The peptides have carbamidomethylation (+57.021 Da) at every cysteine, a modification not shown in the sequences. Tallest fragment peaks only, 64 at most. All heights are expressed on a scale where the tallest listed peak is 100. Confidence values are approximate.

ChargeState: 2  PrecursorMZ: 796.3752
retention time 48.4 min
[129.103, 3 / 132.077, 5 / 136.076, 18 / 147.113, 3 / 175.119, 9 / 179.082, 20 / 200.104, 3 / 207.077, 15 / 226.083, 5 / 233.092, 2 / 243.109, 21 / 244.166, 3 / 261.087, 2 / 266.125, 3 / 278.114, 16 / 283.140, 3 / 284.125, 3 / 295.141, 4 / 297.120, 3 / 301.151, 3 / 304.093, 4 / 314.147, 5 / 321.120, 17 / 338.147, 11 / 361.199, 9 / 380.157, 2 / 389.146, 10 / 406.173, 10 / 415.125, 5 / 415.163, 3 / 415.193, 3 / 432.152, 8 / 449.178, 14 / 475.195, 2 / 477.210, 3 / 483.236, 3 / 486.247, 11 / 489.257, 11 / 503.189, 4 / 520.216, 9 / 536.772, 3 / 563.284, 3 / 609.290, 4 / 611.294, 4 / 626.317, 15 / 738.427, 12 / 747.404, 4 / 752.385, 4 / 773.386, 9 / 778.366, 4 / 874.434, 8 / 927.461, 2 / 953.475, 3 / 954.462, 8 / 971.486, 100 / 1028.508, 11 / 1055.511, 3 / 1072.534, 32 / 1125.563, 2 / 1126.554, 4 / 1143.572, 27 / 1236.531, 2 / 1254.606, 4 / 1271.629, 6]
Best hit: [+43.0058]-YNQATPTFHQWR 99%
Mods: carbamylation on the N-terminus; Chemical formula: C72H98N22O20; Monoisotopic mass: 1590.7328 Da; Error: +1.9 ppm; Backbone bonds with an ion: 11 of 11; Protein match: Ena/VASP-like protein (EVL, Q9UI08); Species: Homo sapiens; Precursor neutral mass: 1590.736 Da; Order not shown by the fragments: none
Ion assignments: 136.076: Imm-Y; 175.119: y1; 179.082: a1; 200.104: internal-QA; 207.077: b1; 243.109: internal-NQ; 266.125: internal-HQ; 283.140: internal-QAT-H2O; 301.151: internal-QAT; 304.093: b2-NH3; 314.147: internal-NQA; 321.120: b2; 361.199: y2; 415.193: internal-NQAT; 432.152: b3-NH3; 449.178: b3; 483.236: internal-PTFH; 486.247: y7^2; 489.257: y3; 503.189: b4-NH3; 520.216: b4; 536.772: y8^2; 563.284: y9-H2O^2; 609.290: y4-NH3; 611.294: internal-PTFHQ; 626.317: y4; 773.386: y5; 874.434: y6; 953.475: y7-H2O; 954.462: y7-NH3; 971.486: y7; 1055.511: y8-NH3; 1072.534: y8; 1125.563: y9-H2O; 1126.554: y9-NH3; 1143.572: y9; 1254.606: y10-NH3; 1271.629: y10

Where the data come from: The sample was taken from Homo sapiens. Sample details: clinical group: histologically normal; time: adult; material: CD4+ T cells; extract: basic reversed-phase peptide fractionation; method: basic reversed-phase fractionation, LTQ Orbitrap Elite; fraction: 11. Enzyme used for proteolysis: trypsin. Ion dissociation was performed by HCD.